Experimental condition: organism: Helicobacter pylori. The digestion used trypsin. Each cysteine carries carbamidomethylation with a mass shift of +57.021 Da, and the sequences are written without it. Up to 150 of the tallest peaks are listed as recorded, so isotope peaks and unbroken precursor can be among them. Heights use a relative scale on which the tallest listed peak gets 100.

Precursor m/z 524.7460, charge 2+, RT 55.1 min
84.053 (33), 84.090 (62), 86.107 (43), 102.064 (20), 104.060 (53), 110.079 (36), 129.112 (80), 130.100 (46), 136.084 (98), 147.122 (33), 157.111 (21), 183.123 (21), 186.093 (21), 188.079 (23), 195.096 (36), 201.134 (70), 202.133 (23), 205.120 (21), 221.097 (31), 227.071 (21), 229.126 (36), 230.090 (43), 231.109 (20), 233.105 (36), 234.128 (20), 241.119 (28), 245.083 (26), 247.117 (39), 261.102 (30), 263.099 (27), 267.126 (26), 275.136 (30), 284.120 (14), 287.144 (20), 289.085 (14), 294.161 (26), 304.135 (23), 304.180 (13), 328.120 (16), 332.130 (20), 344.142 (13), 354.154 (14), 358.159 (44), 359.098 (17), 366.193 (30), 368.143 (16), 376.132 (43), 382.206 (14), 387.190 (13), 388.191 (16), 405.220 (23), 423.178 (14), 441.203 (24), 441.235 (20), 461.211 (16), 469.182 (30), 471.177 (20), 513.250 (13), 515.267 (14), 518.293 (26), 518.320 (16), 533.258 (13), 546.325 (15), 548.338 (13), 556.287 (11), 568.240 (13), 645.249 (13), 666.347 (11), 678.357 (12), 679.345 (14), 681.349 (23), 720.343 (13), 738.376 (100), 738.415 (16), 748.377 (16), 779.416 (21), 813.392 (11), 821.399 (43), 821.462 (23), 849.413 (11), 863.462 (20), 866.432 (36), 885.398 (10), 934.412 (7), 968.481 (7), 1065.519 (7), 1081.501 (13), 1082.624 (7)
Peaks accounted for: y4 (518.29) | y5 (681.35) | y6 (738.38) | y7 (885.40) | immonium R (129.11)
Ranking:
1. YM(+15.99)GYLTER (0.90)
Modifications: oxidation on M2; Formula: C46H69N11O15S; Calculated monoisotopic mass: 1047.4695 Da; Share of listed intensity explained: 11%; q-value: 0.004; Observed mass: 1047.477 Da; Order taken from the database: L5-R8